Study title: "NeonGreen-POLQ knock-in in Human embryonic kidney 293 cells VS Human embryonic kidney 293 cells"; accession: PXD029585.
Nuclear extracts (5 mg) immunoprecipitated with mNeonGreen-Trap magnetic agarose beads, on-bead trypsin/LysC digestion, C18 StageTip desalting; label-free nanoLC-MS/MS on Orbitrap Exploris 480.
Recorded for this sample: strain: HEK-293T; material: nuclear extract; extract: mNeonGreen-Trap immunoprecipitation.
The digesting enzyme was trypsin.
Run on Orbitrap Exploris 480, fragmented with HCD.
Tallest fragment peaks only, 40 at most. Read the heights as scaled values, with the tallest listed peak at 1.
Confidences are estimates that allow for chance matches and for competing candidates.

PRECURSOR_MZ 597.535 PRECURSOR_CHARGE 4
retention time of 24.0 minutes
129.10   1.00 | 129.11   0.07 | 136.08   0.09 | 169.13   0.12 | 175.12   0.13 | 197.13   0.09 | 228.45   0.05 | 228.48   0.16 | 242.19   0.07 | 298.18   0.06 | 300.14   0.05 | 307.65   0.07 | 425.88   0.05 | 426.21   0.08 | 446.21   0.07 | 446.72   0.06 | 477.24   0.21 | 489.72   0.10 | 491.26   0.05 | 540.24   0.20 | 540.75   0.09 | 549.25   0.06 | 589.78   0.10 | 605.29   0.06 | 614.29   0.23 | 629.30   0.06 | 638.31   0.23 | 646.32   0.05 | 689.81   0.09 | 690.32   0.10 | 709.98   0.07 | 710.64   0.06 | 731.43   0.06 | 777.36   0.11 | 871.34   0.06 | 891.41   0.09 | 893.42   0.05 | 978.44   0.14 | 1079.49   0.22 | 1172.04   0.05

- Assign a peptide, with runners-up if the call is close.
  LKESGHGNSVCPVTSNYHSSQR [very strong, 98%]

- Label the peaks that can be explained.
  immonium R = 129.11, immonium Y = 136.08, internal PV-CO = 169.13, y1+ = 175.12, internal PV = 197.13, b2+ = 242.19, internal PVT = 298.18, internal VCP = 300.14, y5++ = 307.65, y11+++ = 425.88, y7++ = 446.21, b9-H2O++ = 446.72, y4+ = 477.24, y8++ = 489.72, y10++ = 589.78, b12++ = 605.29, y11-H2O++ = 629.30, y11++ = 638.31, y12++ = 689.81, y12++ isotope = 690.32, y6+ = 777.36, y7+ = 891.41, y8+ = 978.44, y9+ = 1079.49

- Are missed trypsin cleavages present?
  n = 1; after K2.

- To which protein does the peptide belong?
  Sentrin-specific protease 2 (SENP2, Q9HC62), residues 223 to 244.